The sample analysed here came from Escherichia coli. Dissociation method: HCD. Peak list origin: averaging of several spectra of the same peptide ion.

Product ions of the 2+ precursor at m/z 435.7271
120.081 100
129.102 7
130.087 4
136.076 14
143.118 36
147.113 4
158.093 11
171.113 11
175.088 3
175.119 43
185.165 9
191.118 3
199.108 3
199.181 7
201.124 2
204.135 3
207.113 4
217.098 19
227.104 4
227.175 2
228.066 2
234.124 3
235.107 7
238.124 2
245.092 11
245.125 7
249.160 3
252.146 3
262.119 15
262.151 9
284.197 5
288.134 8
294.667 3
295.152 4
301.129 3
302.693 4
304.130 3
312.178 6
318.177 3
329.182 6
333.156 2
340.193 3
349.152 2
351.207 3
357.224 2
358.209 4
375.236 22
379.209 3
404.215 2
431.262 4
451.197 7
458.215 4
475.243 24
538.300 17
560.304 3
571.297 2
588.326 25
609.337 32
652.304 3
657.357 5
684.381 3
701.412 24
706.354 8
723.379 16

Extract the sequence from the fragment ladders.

Taking the precursor at m/z 435.7271 with its charge of 2+, we get a neutral mass of 869.440 Da.

Starting from water plus a proton (19.018), the y series reads from the C-terminus:
y1 175.119: +156.101 = R
y2 262.151: +87.032 = S
y3 375.236: +113.085 = L/I
y4 538.300: +163.064 = Y
y5 609.337: +71.037 = A
y6 723.379: +114.042 = N
Subtract the last y ion from the whole peptide (MH+): 147.07 = F

Reading the b ions from the N-terminus, with a proton (1.007) as the start:
b2 262.119: +261.112 = possibly F + N (order not shown)
b3 333.156: +71.037 = A

The peptide matched here is FNAYLSR; its mass is calculated as 869.440 Da. The steps do not tell L from I, so the letters chosen there are not shown by the ladders.

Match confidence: 0.99
Interpreted peaks: 120.081 imm F | 136.076 imm Y | 158.093 y_1-NH3 | 175.119 y_1 | 201.124 internal LS | 207.113 internal AY-CO | 234.124 a_2 | 235.107 internal AY | 245.092 b_2-NH3 | 245.125 y_2-NH3 | 262.119 b_2 | 262.151 y_2 | 333.156 b_3 | 349.152 internal NAY | 357.224 y_3-H2O | 358.209 y_3-NH3 | 375.236 y_3 | 538.300 y_4 | 609.337 y_5 | 706.354 y_6-NH3 | 723.379 y_6